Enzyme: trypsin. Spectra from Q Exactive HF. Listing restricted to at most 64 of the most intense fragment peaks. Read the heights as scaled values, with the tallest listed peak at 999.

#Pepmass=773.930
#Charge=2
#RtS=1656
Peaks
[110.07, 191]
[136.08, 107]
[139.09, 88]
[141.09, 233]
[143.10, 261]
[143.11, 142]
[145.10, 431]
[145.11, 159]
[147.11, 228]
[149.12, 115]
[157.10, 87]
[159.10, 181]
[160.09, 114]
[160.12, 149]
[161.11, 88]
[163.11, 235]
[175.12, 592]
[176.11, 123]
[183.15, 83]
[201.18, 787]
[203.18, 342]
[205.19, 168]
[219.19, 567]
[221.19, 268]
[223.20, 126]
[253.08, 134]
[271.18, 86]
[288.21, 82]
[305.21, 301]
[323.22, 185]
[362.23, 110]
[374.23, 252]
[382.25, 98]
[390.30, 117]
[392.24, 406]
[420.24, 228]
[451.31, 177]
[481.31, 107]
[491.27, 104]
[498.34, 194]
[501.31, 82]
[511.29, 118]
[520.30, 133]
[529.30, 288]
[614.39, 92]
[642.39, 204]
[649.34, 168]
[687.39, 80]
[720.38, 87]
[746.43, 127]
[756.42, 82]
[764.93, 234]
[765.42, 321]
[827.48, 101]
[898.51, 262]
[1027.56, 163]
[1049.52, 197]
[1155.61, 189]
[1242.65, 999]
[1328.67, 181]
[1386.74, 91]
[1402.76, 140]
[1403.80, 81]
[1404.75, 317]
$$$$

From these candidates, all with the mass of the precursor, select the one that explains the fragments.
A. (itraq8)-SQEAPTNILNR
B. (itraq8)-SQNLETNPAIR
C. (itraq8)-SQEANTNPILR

Option C: (itraq8)-SQEANTNPILR.

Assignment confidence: 0.99
Fragment ions: b9-NH3 (1242.65) | y1 (175.12) | b1 (392.24) | p-NH3^2+ (765.42) | y8 (898.51) | p-H2O^2+ (764.93) | b7 (1049.52) | y4 (498.34) | y10 (1155.61) | b3 (649.34) | y9 (1027.56) | b2 (520.30) | y4-NH3 (481.31) | y7 (827.48) | b4 (720.38) | y2-NH3 (271.18) | y2 (288.21)